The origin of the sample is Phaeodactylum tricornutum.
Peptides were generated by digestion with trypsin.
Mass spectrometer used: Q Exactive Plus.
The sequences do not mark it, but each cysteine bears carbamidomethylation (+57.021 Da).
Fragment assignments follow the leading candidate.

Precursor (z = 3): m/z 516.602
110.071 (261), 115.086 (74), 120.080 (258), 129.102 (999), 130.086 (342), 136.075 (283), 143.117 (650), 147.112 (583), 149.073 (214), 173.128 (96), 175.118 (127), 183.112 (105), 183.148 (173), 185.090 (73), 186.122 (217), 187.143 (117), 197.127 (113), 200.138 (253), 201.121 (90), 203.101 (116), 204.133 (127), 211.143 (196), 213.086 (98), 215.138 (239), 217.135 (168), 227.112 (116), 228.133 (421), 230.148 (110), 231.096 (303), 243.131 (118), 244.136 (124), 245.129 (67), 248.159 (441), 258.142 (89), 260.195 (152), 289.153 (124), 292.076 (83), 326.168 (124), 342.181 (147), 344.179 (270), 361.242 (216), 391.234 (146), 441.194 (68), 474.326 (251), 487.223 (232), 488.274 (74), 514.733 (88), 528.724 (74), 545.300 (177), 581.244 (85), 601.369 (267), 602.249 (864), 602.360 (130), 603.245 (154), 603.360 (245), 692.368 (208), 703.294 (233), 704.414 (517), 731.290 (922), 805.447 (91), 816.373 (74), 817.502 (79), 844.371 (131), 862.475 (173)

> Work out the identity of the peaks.
y1 147.112; y2 248.159; y3 361.242; y4 474.326; y6 704.414; y7 817.502; b2 244.136; b4 487.223; b5 602.249; b6 731.290; b7 844.371; y1-H2O 129.102; y1-NH3 130.086; y2-H2O 230.148; b2-NH3 227.112; b9-H2O++ 528.724; a6 703.294; int ELT-H2O 326.168; int ELT 344.179

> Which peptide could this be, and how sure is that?
SRQDDELTELLTK
ID confidence: near certain, 99%
Alternatives: none close